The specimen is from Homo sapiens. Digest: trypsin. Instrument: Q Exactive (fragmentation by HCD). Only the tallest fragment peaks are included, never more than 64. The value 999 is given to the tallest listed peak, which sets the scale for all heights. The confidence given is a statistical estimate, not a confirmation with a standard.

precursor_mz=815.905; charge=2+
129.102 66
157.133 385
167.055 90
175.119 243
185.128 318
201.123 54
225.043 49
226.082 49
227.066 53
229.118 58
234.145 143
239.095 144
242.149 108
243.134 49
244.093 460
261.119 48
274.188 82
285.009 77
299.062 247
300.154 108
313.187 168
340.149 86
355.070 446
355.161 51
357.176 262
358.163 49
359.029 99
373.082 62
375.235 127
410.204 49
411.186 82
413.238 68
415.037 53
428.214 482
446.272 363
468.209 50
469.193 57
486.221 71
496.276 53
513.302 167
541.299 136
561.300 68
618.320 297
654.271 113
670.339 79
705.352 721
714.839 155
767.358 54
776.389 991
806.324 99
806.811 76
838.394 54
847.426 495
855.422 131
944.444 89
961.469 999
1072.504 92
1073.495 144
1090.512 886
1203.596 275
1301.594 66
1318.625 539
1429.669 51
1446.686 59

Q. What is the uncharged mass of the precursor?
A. 1629.795 Da, obtained as 2 × (m/z − 1.00728).

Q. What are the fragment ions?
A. 961.469 = y10, 776.389 = y8, 1090.512 = y11, 705.352 = y7, 1318.625 = y13, 847.426 = y9, 428.214 = b4, 244.093 = int. QD, 157.133 = a2, 446.272 = y4, 185.128 = b2, 618.320 = y6, 1203.596 = y12, 357.176 = int. LQD, 175.119 = y1, 313.187 = b3, 513.302 = a5, 714.839 = y14-H2O^2+, 1073.495 = y11-NH3, 541.299 = b5, 855.422 = b8, 375.235 = y3, 242.149 = int. LQ, 1072.504 = y11-H2O, 944.444 = y10-NH3, 340.149 = int. DLE-H2O, 274.188 = y2, 411.186 = b4-NH3, 670.339 = b6, 486.221 = int. QDLE, 561.300 = y5, 1301.594 = y13-NH3, 1446.686 = y14, 229.118 = int. DL, 201.123 = int. TV, 767.358 = b7-NH3, 838.394 = b8-NH3, 358.163 = int. DLE, 410.204 = b4-H2O, 243.134 = int. LE

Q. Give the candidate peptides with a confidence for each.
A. ALQDLENAASGDATVR (very high)

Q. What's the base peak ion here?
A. That's y10 at m/z 961.469, in other words the last 10 residues (NAASGDATVR), charge 1+.

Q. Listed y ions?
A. y1, y2, y3, y4, y5, y6, y7, y8, y9, y10, y11, y12, y13 and y14.

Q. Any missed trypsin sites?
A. Count: 0.

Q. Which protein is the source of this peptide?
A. Regulation of nuclear pre-mRNA domain-containing protein 1B (RPRD1B, Q9NQG5), residues 183 to 198.